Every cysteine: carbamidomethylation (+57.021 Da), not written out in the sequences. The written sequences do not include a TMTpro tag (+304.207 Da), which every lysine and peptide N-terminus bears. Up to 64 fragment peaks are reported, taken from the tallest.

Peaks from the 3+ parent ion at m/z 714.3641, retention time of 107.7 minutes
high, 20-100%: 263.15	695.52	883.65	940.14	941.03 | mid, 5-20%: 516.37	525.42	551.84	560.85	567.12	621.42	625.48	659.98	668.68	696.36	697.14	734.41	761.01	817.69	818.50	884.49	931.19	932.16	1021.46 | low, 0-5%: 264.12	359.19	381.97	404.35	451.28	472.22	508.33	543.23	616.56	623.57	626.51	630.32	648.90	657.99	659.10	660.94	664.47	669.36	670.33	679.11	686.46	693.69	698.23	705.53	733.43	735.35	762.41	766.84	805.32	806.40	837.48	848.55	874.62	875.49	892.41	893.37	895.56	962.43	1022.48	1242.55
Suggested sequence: VTDIDNSAESAINMLPF
Assignment confidence: 0.90
Mods: only the fixed ones
Chemical formula: C87[13C]7H150N20[15N]2O32S
Monoisotopic mass: 2140.0683 Da
Intensity explained: 64%
Source protein: Wolframin (WFS1, O76024)
Species: Homo sapiens
Observed mass: 2140.070 Da
Peptide ends: one end was not made by the enzyme
Fragment ions: 263.15 [y2]; 404.35 [b1]; 551.84 [b8-H2O 2+]; 560.85 [b8 2+]; 621.42 [y5]; 625.48 [b9 2+]; 659.98 [b10-H2O 2+]; 695.52 [b11-H2O 2+]; 733.43 [b4]; 734.41 [y6]; 735.35 [y6 13C]; 761.01 [b12 2+]; 805.32 [y7]; 817.69 [b13 2+]; 848.55 [b5]; 883.65 [b14 2+]; 892.41 [y8]; 893.37 [y8 13C]; 931.19 [b15-H2O 2+]; 940.14 [b15 2+]; 962.43 [b6]; 1021.46 [y9]; 1022.48 [y9 13C]

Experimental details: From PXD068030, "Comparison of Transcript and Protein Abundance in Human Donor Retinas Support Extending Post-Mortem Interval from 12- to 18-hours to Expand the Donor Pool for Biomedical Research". Material from Homo sapiens was analysed. The proteins were cleaved with trypsin. Instrument: Orbitrap Eclipse; fragmentation: CID. Fragment m/z values are accurate only to about 0.5.